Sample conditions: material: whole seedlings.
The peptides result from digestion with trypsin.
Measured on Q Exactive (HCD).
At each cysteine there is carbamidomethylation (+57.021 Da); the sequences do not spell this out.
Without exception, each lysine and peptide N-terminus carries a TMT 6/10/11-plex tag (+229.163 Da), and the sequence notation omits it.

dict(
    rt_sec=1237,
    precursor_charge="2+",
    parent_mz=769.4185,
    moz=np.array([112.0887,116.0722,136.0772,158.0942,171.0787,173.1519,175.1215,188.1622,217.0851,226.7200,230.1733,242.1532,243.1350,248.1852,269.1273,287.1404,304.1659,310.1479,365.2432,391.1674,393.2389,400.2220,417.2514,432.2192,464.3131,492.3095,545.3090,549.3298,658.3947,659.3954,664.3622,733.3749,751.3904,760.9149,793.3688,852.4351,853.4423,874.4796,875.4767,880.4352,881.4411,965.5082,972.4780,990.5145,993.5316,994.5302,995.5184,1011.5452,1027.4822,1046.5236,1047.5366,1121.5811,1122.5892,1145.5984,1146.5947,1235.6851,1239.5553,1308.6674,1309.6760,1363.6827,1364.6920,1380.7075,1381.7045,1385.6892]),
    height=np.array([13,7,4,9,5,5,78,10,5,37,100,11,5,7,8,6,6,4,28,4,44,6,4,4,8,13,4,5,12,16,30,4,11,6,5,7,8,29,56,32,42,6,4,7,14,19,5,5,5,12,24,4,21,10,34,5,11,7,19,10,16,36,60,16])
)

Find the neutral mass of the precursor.
The calculation (m/z − 1.00728) × 2 returns 1536.822 Da.

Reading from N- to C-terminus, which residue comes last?
Residue: arginine (R).

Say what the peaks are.
imm(R-NH3) (112.0887), imm(Y) (136.0772), y(1)-NH3 (158.0942), y(1) (175.1215), intact tag (230.1733), y(2)-NH3 (287.1404), y(2) (304.1659), a(1) (365.2432), b(1) (393.2389), y(3)-NH3 (400.2220), y(3) (417.2514), a(2) (464.3131), b(2) (492.3095), y(4) (545.3090), b(3) (549.3298), y(5) (658.3947), b(4) (664.3622), b(5)-H2O (733.3749), b(5) (751.3904), a(6) (852.4351), a(6) M+1 (853.4423), y(7) (874.4796), b(6) (880.4352), y(8)-NH3 (972.4780), b(7) (993.5316), y(9) (1046.5236), b(8) (1121.5811), y(10) (1145.5984)

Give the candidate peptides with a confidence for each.
YVGDSELQLER
Probability: 99%

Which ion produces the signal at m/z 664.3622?
The peak at m/z 664.3622 is the ion b(4), which here means the first 4 residues (YVGD), charge 1+.

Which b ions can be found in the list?
b1, b2, b3, b4, b5, b6, b7 and b8.

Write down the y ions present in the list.
y1, y2, y3, y4, y5, y7, y9 and y10.